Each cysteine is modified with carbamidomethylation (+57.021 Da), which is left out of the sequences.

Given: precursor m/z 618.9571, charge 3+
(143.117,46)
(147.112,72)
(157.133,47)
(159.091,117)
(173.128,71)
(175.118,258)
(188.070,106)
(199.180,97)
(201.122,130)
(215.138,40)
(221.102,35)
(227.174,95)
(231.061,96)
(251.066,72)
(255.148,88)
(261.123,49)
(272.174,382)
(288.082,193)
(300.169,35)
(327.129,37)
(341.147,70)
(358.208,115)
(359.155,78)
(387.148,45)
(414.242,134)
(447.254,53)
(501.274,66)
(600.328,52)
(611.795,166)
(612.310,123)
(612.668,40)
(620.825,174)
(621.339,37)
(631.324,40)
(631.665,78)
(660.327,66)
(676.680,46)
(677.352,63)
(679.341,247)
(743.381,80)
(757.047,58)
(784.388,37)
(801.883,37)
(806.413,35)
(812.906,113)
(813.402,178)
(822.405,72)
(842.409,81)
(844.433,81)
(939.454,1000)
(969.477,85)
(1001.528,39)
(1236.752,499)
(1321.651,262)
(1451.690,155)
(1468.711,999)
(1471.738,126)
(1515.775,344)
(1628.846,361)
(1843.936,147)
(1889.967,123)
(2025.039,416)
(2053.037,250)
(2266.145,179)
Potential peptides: {"DDGVFVQEVTQNSPAAR plus a sodium ion in place of a proton (+21.982 Da), site not determined": "90%"}
Source protein: Neuroblast differentiation-associated protein AHNAK (AHNAK, Q09666)
Location: 29-45
Species: Homo sapiens
Observed mass: 1853.849 Da
Fragment matches: 175.12 y1 | 231.06 b2 | 288.08 b3 | 300.17 y3-NH3 | 359.16 a4 | 387.15 b4 | 414.24 y4 | 501.27 y5 | 611.80 y11^2 | 743.38 y7 | 784.39 y14^2 | 812.91 y15^2 | 813.40 y15^2+i | 844.43 y8 | 1321.65 y12 | 1451.69 y13-NH3 | 1468.71 y13

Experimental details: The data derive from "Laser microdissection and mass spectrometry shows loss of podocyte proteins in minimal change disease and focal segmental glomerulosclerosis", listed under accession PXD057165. The origin of the sample is Homo sapiens. Conditions of this sample: material: kidney glomeruli (laser-microdissected, FFPE biopsy); clinical group: membranous nephropathy. Cleaved with trypsin. Instrument = Q Exactive.